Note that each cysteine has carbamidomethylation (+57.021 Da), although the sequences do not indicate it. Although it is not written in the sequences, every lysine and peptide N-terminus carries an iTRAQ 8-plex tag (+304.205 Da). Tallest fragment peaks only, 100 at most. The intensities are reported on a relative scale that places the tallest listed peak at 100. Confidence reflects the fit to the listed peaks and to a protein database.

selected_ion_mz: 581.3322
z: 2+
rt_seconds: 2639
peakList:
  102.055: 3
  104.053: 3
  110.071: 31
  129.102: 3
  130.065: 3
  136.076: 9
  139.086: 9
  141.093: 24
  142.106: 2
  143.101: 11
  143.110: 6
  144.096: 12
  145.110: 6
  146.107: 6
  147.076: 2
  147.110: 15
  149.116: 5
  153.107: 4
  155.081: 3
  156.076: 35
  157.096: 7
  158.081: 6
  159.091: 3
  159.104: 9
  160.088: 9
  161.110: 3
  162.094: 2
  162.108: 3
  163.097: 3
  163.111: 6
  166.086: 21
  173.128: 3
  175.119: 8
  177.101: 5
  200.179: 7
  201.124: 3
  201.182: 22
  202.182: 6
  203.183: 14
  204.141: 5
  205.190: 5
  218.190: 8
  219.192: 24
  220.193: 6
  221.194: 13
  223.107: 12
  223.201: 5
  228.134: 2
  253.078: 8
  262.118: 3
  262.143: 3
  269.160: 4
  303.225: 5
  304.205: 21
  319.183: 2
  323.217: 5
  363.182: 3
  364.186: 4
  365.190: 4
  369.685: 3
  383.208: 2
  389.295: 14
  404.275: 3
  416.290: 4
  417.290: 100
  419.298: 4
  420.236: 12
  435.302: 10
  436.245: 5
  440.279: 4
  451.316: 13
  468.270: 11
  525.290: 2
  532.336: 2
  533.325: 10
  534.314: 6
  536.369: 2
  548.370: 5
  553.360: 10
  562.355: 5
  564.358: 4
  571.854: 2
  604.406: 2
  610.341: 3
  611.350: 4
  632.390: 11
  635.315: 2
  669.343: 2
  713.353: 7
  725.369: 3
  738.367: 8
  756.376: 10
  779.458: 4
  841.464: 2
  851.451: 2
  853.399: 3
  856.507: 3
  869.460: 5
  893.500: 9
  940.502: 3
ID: DLVFNLH
Probability: 65%
Measured neutral mass: 1160.650 Da
Matched peaks: [(110.071, "immonium H"), (156.076, "y1+"), (269.160, "y2+"), (365.190, "y3-H2O+"), (420.236, "b1+"), (533.325, "b2+"), (632.390, "b3+"), (779.458, "b4+"), (893.500, "b5+")]

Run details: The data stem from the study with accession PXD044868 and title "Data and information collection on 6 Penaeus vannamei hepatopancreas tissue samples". Sample species: Penaeus vannamei. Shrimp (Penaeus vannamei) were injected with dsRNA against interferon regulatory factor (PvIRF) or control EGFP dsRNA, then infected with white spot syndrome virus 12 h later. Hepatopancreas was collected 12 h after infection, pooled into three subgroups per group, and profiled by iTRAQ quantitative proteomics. Sample conditions: material: hepatopancreas; treatment: white spot syndrome virus infection; time: 12 h post infection. Digestion of the proteins employed trypsin. The measurements were made on Q Exactive HF.